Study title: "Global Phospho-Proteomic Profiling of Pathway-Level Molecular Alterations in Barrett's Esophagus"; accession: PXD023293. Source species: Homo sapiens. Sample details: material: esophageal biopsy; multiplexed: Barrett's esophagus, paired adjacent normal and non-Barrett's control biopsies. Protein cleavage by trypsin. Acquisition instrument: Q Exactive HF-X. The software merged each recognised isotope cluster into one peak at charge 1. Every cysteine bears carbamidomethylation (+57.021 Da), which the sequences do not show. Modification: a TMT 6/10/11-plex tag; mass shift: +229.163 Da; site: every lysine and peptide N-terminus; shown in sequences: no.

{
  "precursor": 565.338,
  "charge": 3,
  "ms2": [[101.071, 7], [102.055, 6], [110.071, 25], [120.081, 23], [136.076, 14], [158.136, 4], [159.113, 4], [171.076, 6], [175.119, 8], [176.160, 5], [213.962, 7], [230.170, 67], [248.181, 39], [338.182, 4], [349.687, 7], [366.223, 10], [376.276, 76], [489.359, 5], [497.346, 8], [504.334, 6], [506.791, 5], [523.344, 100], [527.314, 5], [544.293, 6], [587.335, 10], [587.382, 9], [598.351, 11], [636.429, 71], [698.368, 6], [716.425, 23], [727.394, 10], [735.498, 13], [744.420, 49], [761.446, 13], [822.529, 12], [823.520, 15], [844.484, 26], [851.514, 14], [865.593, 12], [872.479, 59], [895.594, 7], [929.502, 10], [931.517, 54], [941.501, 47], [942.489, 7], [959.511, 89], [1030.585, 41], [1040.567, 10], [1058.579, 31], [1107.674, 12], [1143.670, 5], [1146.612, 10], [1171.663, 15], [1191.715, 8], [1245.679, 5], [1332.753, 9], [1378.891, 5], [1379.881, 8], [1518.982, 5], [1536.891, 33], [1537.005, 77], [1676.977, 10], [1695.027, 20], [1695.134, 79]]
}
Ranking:
  RASAEQSVLFK (0.99)
Formula: C70[13C]8H130N18[15N]2O21
Cleavages seen: 6 of 10
Peak labels: imm(Q) 101.071 | imm(E) 102.055 | imm(F) 120.081 | intact tag 230.170 | y(1)+ 376.276 | y(2)+ 523.344 | b(3)-NH3+ 527.314 | b(4)-NH3+ 598.351 | y(3)+ 636.429 | a(5)+ 716.425 | b(5)-NH3+ 727.394 | y(4)+ 735.498 | b(5)+ 744.420 | y(5)+ 822.529 | a(6)+ 844.484 | b(6)+ 872.479 | a(7)+ 931.517 | b(7)-H2O+ 941.501 | b(7)-NH3+ 942.489 | b(7)+ 959.511 | a(8)+ 1030.585 | b(8)-H2O+ 1040.567 | b(8)+ 1058.579 | a(9)+ 1143.670 | b(9)+ 1171.663